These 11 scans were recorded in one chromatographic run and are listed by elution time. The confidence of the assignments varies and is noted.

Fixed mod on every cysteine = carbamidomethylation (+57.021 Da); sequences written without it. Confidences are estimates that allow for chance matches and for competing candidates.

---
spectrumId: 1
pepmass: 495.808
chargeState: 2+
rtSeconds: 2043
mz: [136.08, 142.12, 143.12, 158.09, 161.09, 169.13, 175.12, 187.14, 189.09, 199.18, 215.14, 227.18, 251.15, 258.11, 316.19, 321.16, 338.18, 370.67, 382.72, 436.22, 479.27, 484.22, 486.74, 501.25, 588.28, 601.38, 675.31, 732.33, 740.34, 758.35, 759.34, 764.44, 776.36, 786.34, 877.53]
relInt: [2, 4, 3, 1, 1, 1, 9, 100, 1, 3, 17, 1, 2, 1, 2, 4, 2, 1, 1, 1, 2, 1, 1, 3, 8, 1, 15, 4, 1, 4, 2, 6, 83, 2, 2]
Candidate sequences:
* ILYK(+114.04)AIR (90%)
Modifications: a diglycine remnant of ubiquitin on K4; Neutral mass: 989.601 Da
Assigned peaks: 136.08 = Imm-Y, 158.09 = y1-NH3, 175.12 = y1, 199.18 = a2, 227.18 = b2, 382.72 = y5(2+), 601.38 = y4, 764.44 = y5, 877.53 = y6
Likely co-fragmented peptide: TLTSSYYR (2+, m/z 495.75): 215.14 = b2, 316.19 = b3, 338.18 = y2, 501.25 = y3, 588.28 = y4, 675.31 = y5, 776.36 = y6

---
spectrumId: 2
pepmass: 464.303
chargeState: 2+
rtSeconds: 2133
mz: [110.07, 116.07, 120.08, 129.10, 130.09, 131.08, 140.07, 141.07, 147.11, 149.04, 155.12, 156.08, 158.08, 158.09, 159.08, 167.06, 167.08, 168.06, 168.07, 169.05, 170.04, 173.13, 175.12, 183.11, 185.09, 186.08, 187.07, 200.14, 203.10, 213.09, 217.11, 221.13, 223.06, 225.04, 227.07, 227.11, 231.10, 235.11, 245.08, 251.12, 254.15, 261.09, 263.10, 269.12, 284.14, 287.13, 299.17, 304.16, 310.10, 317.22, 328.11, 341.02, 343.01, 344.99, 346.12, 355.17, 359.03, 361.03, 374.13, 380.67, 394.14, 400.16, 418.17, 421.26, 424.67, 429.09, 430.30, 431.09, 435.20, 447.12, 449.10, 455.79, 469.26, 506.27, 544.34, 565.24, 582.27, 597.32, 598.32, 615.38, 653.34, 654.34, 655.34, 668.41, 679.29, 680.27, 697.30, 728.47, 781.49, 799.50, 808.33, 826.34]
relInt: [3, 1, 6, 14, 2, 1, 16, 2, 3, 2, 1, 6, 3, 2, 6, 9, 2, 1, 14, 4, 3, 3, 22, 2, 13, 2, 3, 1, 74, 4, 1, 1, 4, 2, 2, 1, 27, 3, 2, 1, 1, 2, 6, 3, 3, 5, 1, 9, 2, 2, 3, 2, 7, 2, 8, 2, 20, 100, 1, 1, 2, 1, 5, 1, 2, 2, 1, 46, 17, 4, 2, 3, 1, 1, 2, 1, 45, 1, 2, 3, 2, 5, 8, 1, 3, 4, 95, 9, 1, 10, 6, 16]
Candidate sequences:
* KALANLGLK (90%)
Modifications: none; Neutral mass: 926.591 Da
Assigned peaks: 129.10 = y1-H2O, 130.09 = y1-NH3, 147.11 = y1, 183.11 = b2-NH3, 200.14 = b2, 317.22 = y3, 430.30 = y4, 455.79 = precursor-NH3(2+), 544.34 = y5, 615.38 = y6, 668.41 = b7, 728.47 = y7, 781.49 = b8, 799.50 = y8
Likely co-fragmented peptide: TEDFMER (2+, m/z 464.20): 175.12 = y1, 231.10 = b2, 304.16 = y2, 346.12 = b3, 435.20 = y3, 582.27 = y4, 697.30 = y5, 826.34 = y6

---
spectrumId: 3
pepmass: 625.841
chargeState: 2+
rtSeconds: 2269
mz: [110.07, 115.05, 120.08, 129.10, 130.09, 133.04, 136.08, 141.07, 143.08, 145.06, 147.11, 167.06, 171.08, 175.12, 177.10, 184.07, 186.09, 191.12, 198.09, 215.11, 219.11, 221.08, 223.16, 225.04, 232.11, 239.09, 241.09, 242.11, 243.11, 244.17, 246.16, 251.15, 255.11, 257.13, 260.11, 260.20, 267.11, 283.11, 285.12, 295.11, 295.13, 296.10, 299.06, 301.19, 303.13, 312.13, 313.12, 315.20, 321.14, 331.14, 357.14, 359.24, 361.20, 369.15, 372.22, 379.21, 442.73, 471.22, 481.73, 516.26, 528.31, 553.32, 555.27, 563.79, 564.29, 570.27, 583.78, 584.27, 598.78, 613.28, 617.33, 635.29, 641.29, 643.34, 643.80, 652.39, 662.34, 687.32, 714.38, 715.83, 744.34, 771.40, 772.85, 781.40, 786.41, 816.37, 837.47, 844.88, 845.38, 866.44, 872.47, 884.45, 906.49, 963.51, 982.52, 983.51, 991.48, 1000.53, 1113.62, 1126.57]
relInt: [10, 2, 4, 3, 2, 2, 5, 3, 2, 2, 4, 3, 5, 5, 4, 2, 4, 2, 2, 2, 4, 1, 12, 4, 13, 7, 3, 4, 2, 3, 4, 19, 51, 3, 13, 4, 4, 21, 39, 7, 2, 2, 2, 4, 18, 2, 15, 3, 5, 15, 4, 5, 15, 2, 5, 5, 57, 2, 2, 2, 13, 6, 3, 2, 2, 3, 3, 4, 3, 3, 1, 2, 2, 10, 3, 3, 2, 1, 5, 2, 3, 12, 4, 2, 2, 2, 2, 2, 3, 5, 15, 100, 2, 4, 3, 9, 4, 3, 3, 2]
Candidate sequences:
* HLQPLGSEEIK (99%)
Modifications: none; Neutral mass: 1249.667 Da
Assigned peaks: 110.07 = Imm-H, 129.10 = y1-H2O, 130.09 = y1-NH3, 147.11 = y1, 223.16 = a2, 251.15 = b2, 260.20 = y2, 361.20 = b3-H2O, 379.21 = b3, 617.33 = precursor-NH3(2+), 662.34 = y6, 872.47 = y8, 982.52 = y9-H2O, 983.51 = y9-NH3, 991.48 = b9, 1000.53 = y9, 1113.62 = y10

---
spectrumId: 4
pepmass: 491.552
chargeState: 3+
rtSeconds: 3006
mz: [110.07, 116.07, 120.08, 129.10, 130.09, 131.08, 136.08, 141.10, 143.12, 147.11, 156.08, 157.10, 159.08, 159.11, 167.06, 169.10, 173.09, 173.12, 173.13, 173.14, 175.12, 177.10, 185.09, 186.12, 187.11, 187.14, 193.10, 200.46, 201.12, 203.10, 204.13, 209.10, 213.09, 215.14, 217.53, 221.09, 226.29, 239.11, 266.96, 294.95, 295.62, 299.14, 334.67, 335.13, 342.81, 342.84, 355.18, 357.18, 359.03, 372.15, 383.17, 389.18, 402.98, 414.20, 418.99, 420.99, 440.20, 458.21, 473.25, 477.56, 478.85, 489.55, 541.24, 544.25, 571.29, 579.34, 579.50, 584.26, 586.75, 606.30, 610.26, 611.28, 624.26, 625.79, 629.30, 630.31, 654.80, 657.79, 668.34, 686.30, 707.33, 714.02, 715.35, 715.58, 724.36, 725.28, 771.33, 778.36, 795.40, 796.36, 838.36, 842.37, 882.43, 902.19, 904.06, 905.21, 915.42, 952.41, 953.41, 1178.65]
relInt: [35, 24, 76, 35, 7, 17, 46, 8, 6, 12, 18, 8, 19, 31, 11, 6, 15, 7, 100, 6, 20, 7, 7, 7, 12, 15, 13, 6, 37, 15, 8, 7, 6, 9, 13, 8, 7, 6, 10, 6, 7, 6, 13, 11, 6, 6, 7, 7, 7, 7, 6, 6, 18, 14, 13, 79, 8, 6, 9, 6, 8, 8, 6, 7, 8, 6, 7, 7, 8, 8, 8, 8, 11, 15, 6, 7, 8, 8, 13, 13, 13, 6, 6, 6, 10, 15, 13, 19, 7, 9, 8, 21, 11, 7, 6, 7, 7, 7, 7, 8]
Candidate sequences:
* TGFSTHAFNM(+15.99)GMR (65%)
* TGFSTHAFNMGM(+15.99)R (30%)
The site of the modification is ambiguous.
Neutral mass: 1471.634 Da
Assigned peaks, assuming the first: 110.07 = Imm-H, 120.08 = Imm-F, 131.08 = a2, 159.08 = b2, 175.12 = y1, 584.26 = b11(2+), 624.26 = y5, 625.79 = y11-CH4SO(2+), 657.79 = y11(2+), 686.30 = y12(2+), 707.33 = y6-CH4SO, 771.33 = y6, 778.36 = y7-CH4SO, 842.37 = y7, 915.42 = y8-CH4SO

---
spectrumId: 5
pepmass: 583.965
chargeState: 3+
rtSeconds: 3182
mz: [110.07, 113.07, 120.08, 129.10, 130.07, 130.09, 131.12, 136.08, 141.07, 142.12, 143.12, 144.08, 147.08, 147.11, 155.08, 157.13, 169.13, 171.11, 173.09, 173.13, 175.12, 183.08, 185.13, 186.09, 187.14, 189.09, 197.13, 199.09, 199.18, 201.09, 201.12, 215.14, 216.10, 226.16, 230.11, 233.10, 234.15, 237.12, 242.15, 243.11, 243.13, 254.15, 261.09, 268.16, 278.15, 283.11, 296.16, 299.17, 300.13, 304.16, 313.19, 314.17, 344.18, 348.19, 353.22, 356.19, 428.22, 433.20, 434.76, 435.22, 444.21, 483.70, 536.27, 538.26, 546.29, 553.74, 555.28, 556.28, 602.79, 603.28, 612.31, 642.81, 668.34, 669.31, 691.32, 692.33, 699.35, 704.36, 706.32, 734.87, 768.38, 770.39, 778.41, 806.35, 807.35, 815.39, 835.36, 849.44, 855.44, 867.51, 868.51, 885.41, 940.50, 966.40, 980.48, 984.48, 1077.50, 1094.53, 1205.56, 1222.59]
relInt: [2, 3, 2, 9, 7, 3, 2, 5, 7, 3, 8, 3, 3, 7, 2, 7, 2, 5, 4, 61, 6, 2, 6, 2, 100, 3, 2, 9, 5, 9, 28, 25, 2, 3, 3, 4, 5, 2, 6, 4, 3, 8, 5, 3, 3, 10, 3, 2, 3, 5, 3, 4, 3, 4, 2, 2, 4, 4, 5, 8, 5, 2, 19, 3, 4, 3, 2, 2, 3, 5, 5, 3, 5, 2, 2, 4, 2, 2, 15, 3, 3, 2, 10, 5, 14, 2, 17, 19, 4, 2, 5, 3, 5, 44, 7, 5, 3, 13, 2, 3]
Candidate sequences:
* TLEALQNMAK(+114.04)TSNSK (99%)
Modifications: a diglycine remnant of ubiquitin on K10; Neutral mass: 1748.873 Da
Assigned peaks: 129.10 = y1-H2O, 130.09 = y1-NH3, 147.11 = y1, 187.14 = a2, 197.13 = b2-H2O, 215.14 = b2, 234.15 = y2, 296.16 = internal LEA-H2O, 313.19 = internal ALQ, 314.17 = internal LEA, 344.18 = b3, 348.19 = y3, 356.19 = internal LQN, 435.22 = y4, 536.27 = y5, 602.79 = y10-H2O(2+), 603.28 = y10-NH3(2+), 668.34 = y11(2+), 768.38 = y13(2+), 778.41 = y6, 849.44 = y7, 980.48 = y8, 1077.50 = y9-NH3, 1094.53 = y9, 1205.56 = y10-NH3, 1222.59 = y10

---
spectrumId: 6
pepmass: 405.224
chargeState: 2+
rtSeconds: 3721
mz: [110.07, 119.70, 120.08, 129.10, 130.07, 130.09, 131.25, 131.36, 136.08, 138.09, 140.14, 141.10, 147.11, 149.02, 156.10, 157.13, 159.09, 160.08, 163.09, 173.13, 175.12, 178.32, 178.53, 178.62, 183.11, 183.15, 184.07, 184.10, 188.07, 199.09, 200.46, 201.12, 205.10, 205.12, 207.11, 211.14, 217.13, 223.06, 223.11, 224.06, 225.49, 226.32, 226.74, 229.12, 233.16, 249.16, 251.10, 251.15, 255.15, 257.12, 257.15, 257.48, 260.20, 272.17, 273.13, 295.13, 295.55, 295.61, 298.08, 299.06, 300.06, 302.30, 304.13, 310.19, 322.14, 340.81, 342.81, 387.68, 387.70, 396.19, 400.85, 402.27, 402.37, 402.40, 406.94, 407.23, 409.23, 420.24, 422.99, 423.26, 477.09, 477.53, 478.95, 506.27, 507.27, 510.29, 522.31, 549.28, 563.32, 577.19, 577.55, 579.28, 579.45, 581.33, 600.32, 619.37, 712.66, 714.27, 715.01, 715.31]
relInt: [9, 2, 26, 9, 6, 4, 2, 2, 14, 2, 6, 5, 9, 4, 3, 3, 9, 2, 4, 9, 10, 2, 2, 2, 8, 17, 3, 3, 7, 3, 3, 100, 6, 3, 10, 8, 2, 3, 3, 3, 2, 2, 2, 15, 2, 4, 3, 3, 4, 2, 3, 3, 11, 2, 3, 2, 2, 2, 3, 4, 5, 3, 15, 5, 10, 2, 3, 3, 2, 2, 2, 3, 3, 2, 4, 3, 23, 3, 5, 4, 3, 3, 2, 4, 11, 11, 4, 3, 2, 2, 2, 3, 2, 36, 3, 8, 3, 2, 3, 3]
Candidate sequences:
* DLASYIK (70%)
* DIASYLK (25%)
These differ only by I and L, which have the same mass.
Neutral mass: 808.433 Da
Assigned peaks, assuming the first: 129.10 = y1-H2O, 130.09 = y1-NH3, 136.08 = Imm-Y, 147.11 = y1, 201.12 = a2, 229.12 = b2, 260.20 = y2, 304.13 = internal ASY-H2O, 322.14 = internal ASY, 423.26 = y3, 510.29 = y4, 563.32 = y5-H2O, 581.33 = y5

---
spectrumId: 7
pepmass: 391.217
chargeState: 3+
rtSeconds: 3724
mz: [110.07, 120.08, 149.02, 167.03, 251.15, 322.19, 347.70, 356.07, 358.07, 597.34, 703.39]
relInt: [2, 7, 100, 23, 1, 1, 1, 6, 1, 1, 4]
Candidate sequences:
* FAIHPFVANR (60%)
* anything else (40%)
Neutral mass: 1170.629 Da
Assigned peaks: 110.07 = Imm-H, 120.08 = Imm-F, 703.39 = y6

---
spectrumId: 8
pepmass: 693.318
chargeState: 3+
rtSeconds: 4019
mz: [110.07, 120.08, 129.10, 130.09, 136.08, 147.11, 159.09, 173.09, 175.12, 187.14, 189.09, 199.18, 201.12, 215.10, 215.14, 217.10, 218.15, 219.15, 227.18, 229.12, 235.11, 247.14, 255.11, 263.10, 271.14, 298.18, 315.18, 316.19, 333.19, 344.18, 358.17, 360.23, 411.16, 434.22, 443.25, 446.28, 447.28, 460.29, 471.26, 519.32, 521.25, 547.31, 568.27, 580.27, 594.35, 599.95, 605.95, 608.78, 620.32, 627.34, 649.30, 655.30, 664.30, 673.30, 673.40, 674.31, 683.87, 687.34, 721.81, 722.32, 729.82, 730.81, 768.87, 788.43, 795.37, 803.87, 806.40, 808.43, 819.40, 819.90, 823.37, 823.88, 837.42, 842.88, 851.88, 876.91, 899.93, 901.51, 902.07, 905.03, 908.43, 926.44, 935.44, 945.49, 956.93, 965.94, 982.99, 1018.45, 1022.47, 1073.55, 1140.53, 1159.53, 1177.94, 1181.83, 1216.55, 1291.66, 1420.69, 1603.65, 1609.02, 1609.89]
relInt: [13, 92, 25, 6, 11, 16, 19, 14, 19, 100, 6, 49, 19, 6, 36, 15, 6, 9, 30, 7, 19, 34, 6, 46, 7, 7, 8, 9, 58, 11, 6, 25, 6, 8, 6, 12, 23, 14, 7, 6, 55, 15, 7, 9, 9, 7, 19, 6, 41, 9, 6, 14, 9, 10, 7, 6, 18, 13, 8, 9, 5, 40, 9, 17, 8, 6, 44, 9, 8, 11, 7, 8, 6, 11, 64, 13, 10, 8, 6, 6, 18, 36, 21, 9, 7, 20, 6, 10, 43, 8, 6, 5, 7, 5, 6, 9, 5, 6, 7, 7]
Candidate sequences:
* FDIK(+114.04)DEGHSEWVSCVR (99%)
Modifications: a diglycine remnant of ubiquitin on K4; Neutral mass: 2076.932 Da
Assigned peaks: 110.07 = Imm-H, 120.08 = Imm-F, 159.09 = Imm-W, 175.12 = y1, 201.12 = internal DI-CO, 229.12 = internal DI, 235.11 = a2, 263.10 = b2, 358.17 = b3-H2O, 411.16 = internal EGHS, 434.22 = y3, 471.26 = internal DIK(+114.04), 521.25 = y4, 580.27 = y9(2+), 605.95 = y14(3+), 608.78 = y10(2+), 620.32 = y5, 664.30 = y11-H2O(2+), 673.30 = y11(2+), 721.81 = y12-H2O(2+), 722.32 = y12-H2O(2+)+i, 729.82 = b11(2+), 730.81 = y12(2+), 806.40 = y6, 842.88 = y13-H2O(2+), 851.88 = y13(2+), 908.43 = y14(2+), 935.44 = y7, 956.93 = y15-H2O(2+), 965.94 = y15(2+), 1022.47 = y8, 1159.53 = y9, 1216.55 = y10

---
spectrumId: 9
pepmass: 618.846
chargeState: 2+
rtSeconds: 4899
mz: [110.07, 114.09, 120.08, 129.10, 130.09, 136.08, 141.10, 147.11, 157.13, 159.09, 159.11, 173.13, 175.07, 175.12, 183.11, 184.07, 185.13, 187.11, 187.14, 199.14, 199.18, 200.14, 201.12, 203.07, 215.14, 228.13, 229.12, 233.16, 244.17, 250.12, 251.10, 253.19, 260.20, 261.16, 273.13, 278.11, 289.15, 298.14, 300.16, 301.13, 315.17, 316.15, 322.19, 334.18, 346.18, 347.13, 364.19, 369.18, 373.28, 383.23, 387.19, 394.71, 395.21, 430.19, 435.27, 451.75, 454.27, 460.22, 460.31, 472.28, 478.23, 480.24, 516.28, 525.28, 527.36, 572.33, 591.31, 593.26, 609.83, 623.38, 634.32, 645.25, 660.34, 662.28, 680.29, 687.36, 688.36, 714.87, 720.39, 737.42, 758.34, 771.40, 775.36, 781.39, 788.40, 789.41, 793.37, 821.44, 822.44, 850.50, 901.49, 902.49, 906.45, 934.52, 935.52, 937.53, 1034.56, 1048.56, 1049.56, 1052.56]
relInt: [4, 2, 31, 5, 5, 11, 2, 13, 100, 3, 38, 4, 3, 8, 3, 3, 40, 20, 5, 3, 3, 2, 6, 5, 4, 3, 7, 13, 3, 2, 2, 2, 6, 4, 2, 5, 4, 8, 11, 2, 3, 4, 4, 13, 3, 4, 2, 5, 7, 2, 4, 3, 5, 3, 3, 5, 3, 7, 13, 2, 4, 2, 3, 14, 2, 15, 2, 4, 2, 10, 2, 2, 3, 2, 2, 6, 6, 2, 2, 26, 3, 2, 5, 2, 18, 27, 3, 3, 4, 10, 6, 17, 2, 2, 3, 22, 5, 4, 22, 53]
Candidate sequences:
* ALDSLNYSLIK (99%)
Modifications: none; Neutral mass: 1235.677 Da
Assigned peaks: 129.10 = y1-H2O, 130.09 = y1-NH3, 136.08 = Imm-Y, 147.11 = y1, 157.13 = a2, 173.13 = internal SL-CO, 175.07 = internal DS-CO, 183.11 = internal SL-H2O, 185.13 = b2, 200.14 = internal LN-CO, 201.12 = internal SL, 203.07 = internal DS, 228.13 = internal LN, 229.12 = internal LD, 250.12 = internal NY-CO, 251.10 = internal YS, 260.20 = y2, 278.11 = internal NY, 298.14 = internal LDS-H2O, 300.16 = b3, 315.17 = internal SLN, 316.15 = internal LDS, 346.18 = internal YSL-H2O, 364.19 = internal YSL, 369.18 = b4-H2O, 373.28 = y3, 387.19 = b4, 430.19 = internal DSLN, 460.31 = y4, 478.23 = internal SLNY, 623.38 = y5, 720.39 = y6-NH3, 737.42 = y6, 850.50 = y7, 937.53 = y8, 1034.56 = y9-H2O, 1052.56 = y9

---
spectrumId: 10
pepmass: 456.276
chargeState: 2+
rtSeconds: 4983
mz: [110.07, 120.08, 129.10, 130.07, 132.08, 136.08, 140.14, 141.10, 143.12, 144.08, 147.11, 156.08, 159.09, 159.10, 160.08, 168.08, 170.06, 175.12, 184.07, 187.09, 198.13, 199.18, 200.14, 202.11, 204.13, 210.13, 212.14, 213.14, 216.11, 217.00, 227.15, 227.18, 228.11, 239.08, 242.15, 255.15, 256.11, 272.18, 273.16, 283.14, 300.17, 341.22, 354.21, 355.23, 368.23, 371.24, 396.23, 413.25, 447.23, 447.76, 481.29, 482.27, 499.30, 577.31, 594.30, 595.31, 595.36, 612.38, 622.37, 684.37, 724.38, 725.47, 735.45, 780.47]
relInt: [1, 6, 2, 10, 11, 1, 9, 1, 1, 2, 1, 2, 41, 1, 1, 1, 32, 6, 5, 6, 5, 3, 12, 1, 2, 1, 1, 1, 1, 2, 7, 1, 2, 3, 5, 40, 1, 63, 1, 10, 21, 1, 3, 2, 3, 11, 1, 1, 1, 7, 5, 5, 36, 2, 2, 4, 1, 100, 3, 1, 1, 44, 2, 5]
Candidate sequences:
* WLIQVPR (99%)
Modifications: none; Neutral mass: 910.537 Da
Assigned peaks: 159.09 = Imm-W, 175.12 = y1, 199.18 = internal LI-CO, 227.18 = internal LI, 242.15 = internal IQ, 255.15 = y2-NH3, 272.18 = y2, 300.17 = b2, 341.22 = internal IQV, 354.21 = y3-NH3, 355.23 = internal LIQ, 371.24 = y3, 413.25 = b3, 447.76 = precursor-NH3(2+), 481.29 = y4-H2O, 482.27 = y4-NH3, 499.30 = y4, 595.36 = y5-NH3, 612.38 = y5, 622.37 = b5-H2O, 725.47 = y6

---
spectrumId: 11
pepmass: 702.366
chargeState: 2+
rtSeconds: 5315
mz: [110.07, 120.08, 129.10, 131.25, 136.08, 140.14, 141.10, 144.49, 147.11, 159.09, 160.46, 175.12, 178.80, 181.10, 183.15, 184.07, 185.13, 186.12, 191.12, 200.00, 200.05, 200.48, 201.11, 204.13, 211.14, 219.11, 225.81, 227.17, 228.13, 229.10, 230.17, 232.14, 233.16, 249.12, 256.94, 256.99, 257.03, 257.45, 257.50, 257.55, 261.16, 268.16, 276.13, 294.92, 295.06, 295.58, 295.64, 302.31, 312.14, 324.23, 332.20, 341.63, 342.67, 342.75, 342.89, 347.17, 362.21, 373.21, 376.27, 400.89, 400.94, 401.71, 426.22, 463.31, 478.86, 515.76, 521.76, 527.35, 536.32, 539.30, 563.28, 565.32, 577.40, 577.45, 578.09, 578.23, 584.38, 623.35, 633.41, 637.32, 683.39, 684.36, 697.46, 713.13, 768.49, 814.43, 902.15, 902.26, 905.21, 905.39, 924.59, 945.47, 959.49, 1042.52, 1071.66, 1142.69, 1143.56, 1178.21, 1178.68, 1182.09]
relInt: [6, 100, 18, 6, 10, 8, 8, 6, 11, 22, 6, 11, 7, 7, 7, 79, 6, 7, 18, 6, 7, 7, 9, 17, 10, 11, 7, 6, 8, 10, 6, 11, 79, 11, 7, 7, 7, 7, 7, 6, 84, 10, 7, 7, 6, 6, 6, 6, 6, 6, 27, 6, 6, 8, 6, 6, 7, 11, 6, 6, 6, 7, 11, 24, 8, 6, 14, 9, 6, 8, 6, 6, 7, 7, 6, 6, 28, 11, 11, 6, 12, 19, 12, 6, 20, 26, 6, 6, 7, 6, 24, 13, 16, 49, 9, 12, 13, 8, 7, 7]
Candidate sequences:
* IFTPMMFYVVR (99%)
Modifications: none; Neutral mass: 1402.717 Da
Assigned peaks: 120.08 = Imm-F, 136.08 = Imm-Y, 175.12 = y1, 233.16 = a2, 261.16 = b2, 362.21 = b3, 521.76 = y8(2+), 536.32 = y4, 563.28 = y9-H2O(2+), 683.39 = y5, 814.43 = y6, 945.47 = y7, 1042.52 = y8, 1143.56 = y9

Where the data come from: Sample: Phaffia rhodozyma. Sample conditions: strain: CBS 6938; genotype: wild type; material: cells; time: 12 h culture; extract: K-ε-GG ubiquitin remnant peptide enrichment. The protease used was trypsin. The fragmentation method was HCD, and the measurements were made on Q Exactive HF-X.